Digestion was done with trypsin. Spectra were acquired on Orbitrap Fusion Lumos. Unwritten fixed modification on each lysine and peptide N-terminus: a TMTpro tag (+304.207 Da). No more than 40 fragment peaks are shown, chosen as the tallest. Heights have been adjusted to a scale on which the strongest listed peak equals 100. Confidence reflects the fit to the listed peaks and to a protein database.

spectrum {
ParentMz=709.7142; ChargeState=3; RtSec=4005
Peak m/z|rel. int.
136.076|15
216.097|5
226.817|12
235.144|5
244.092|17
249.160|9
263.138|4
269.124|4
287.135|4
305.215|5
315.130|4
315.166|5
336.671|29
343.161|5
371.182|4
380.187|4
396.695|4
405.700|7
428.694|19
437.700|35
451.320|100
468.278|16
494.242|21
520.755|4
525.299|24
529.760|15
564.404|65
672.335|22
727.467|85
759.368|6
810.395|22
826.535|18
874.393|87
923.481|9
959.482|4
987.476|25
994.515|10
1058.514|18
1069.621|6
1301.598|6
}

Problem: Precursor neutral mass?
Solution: Subtract 1.00728 from the m/z and multiply the result by 3: 2126.121 Da.

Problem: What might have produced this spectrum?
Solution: YGM[Oxidation]SDLAN[Deamidated]GAVYIK
Match confidence: probable, 90%

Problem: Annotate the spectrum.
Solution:
- y1, 451.32
- y2, 564.40
- y3, 727.47
- y4, 826.54
- y7, 1069.62
- b1, 468.28
- b2, 525.30
- b3, 672.34
- b4, 759.37
- b5, 874.39
- b6, 987.48
- b7, 1058.51
- b10, 1301.60
- b5-CH4SO, 810.40
- b6-CH4SO, 923.48
- b7-CH4SO, 994.52
- a6, 959.48
- int. VY-CO, 235.14
- int. AN[Deamidated]G, 244.09
- int. VY, 263.14
- int. AN[Deamidated]GA, 315.13
- int. N[Deamidated]GAV, 343.16
- imm. Y, 136.08
- tag ion, 305.22

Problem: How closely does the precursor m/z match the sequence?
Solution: Theoretical m/z 709.7144; mass error -0.3 ppm.

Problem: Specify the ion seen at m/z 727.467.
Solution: m/z: 727.467 | Ion: y3 | Description: the last 3 residues (YIK), charge 1+

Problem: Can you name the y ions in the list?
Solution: y1, y2, y3, y4 and y7.